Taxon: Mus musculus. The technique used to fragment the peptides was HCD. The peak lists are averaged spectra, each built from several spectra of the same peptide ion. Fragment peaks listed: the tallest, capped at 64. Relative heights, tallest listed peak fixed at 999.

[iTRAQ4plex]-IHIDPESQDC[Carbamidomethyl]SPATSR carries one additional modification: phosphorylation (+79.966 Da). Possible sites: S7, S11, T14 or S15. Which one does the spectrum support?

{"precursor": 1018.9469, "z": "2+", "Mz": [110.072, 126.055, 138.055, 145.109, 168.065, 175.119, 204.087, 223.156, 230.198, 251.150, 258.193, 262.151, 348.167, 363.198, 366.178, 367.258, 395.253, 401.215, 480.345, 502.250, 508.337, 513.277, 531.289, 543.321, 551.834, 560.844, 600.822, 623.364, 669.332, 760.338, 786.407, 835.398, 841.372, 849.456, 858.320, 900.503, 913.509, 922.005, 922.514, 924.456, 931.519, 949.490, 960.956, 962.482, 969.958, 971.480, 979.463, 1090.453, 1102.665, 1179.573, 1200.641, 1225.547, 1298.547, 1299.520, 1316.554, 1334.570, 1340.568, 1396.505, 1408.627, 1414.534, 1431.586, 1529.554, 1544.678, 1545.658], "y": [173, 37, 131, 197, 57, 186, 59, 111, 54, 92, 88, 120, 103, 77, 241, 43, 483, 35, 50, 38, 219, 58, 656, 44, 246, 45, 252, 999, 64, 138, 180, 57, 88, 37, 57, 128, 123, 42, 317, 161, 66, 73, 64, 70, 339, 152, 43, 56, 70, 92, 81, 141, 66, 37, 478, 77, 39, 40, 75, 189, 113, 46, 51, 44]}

Supporting ion data: y3 at 363.198 and y5 at 531.289. Fit: S11, not T14. Supporting ion data: y7 at 858.320 and b9 at 1179.573. Fit: S11, not S7. Putting the modification on S11 matches y2 at 262.151, y3 at 363.198 and y5 at 531.289; putting it on S15 does not. The residue carrying it is S11: [iTRAQ4plex]-IHIDPESQDC[Carbamidomethyl]S[Phospho]PATSR.

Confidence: 99%
Explained peaks: imm. H (110.072) | tag ion (145.109) | y1 (175.119) | int. HI-CO (223.156) | a1 (230.198) | int. HI (251.150) | b1 (258.193) | y2 (262.151) | y3 (363.198) | int. HID (366.178) | a2 (367.258) | b2 (395.253) | a3 (480.345) | b3 (508.337) | y5-H2O (513.277) | y5 (531.289) | b4 (623.364) | y7-H3PO4 (760.338) | y15-H3PO4²⁺ (841.372) | b6 (849.456) | y7 (858.320) | prec-H3PO4²⁺ (969.958) | y10-H3PO4 (1090.453) | b9 (1179.573) | y12-H3PO4 (1316.554) | b11-H3PO4 (1408.627) | y12 (1414.534) | y13-H3PO4 (1431.586) | y13 (1529.554) | y14-H3PO4 (1544.678) | y14-H3PO4 isotope (1545.658)